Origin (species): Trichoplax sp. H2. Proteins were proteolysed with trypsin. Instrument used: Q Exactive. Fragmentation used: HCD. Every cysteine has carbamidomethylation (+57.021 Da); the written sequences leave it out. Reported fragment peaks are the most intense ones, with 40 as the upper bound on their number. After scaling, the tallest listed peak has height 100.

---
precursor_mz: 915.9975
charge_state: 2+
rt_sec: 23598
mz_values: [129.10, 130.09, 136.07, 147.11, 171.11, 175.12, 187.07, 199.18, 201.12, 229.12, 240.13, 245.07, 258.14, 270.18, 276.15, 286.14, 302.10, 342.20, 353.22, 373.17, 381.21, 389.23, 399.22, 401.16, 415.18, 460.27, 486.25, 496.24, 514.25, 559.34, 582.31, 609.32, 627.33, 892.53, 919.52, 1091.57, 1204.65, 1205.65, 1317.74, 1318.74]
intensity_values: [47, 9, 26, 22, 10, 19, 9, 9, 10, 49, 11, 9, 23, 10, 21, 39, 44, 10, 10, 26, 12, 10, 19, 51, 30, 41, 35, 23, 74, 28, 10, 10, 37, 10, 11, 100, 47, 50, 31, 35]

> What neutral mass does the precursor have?
1829.980 Da, the result of (m/z minus 1.00728) times 2.

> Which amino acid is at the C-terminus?
Lysine [K].

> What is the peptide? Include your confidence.
LDEGVIIGDGGFVVALEK (0.98)

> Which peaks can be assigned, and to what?
129.10 -> y1-H2O, 130.09 -> y1-NH3, 147.11 -> y1, 171.11 -> internal IG, 187.07 -> internal EG, 201.12 -> a2, 229.12 -> b2, 245.07 -> internal DE, 258.14 -> y2-H2O, 270.18 -> internal GVI, 276.15 -> y2, 286.14 -> internal EGV, 302.10 -> internal DEG, 389.23 -> y3, 399.22 -> internal EGVI, 401.16 -> internal DEGV, 415.18 -> b4, 460.27 -> y4, 486.25 -> a5, 496.24 -> b5-H2O, 514.25 -> b5, 559.34 -> y5, 609.32 -> b6-H2O, 627.33 -> b6, 919.52 -> y9, 1091.57 -> y11, 1204.65 -> y12, 1205.65 -> y12 M+1, 1317.74 -> y13, 1318.74 -> y13 M+1

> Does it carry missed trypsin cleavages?
There are none.